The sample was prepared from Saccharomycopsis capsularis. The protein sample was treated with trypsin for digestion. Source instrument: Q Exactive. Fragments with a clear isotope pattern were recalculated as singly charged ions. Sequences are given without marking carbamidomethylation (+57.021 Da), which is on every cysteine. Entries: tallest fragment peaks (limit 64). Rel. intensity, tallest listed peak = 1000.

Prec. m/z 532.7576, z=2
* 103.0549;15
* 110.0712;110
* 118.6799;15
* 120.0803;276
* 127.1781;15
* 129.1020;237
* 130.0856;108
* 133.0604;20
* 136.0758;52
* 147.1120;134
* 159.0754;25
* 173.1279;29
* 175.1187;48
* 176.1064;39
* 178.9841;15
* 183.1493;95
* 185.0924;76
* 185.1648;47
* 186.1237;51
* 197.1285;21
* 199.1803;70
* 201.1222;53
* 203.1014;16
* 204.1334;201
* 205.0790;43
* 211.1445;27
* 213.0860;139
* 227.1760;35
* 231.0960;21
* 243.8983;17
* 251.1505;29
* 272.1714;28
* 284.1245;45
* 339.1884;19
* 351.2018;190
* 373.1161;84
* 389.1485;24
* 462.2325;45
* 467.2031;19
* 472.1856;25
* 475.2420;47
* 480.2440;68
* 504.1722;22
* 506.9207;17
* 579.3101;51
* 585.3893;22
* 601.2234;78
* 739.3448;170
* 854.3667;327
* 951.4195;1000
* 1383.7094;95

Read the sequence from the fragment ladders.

Charge 2+ and m/z 532.7576 put the neutral mass of the precursor at 1063.501 Da.

y series, C-terminal residue first, counted from water plus a proton (19.018):
y1 147.1120: +128.0942 = K
y2 204.1334: +57.0214 = G
y3 351.2018: +147.0684 = F
y4 480.2440: +129.0422 = E
y5 579.3101: +99.0661 = V
y6 739.3448: +160.0347 = C(+57.02)
y7 854.3667: +115.0219 = D
y8 951.4195: +97.0528 = P
End of the y ladder to MH+: 113.09 = L/I

For the matched peptide, LPDCVEFGK, the calculated mass is 1063.501 Da. The masses do not tell L from I, so that choice is not read from the ladders.

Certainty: very strong
Labelled peaks:
y1	147.1120
y2	204.1334
y3	351.2018
y4	480.2440
y5	579.3101
y6	739.3448
y7	854.3667
y8	951.4195
b2	211.1445
y1-18	129.1020
y1-17	130.0856
y2-18	186.1237
y4-18	462.2325
y8-18^2+	467.2031
a2	183.1493
internal PD-28	185.0924
internal PD	213.0860
internal PDC	373.1161
internal CVE	389.1485
internal PDCV	472.1856
internal DCVE	504.1722
internal PDCVE	601.2234
imm(F)	120.0803